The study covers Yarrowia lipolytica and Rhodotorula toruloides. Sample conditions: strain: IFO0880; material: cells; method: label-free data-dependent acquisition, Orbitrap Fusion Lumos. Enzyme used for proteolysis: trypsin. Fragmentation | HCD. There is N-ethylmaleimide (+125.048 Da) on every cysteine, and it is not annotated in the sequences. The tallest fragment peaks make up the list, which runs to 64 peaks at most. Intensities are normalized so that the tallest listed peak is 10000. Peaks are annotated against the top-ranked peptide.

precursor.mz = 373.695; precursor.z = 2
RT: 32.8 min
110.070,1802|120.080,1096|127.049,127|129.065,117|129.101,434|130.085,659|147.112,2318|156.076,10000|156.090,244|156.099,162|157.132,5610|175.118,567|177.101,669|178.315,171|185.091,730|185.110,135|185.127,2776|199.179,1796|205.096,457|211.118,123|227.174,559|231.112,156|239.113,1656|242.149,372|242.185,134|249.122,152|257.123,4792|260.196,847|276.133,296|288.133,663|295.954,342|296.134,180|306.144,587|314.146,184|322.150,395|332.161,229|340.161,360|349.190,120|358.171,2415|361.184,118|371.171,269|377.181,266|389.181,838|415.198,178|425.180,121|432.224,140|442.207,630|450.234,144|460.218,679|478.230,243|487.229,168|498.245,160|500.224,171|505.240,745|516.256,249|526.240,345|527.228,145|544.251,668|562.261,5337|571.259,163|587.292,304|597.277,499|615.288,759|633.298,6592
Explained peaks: 110.070 -> imm. H, 120.080 -> imm. F, 129.065 -> AG internal, 156.076 -> y1, 157.132 -> a2, 177.101 -> GF-CO internal, 185.127 -> b2, 205.096 -> GF internal, 231.112 -> FT-H2O internal, 239.113 -> y2-H2O, 242.149 -> b3, 249.122 -> FT internal, 257.123 -> y2, 276.133 -> AGF internal, 288.133 -> GFT-H2O internal, 306.144 -> GFT internal, 340.161 -> y3-H2O, 358.171 -> y3, 377.181 -> AGFT internal, 487.229 -> y4-H2O, 505.240 -> y4, 544.251 -> y5-H2O, 562.261 -> y5, 615.288 -> y6-H2O, 633.298 -> y6
Suggested sequence: IAGFTTH (confidence 0.99)
Modified residues: none; Chemical formula: C34H51N9O10; Bonds covered: 6 of 6; Measured neutral mass: 745.375 Da; Peptide ends: one end was not made by the enzyme; Order not fixed by the main ion series: none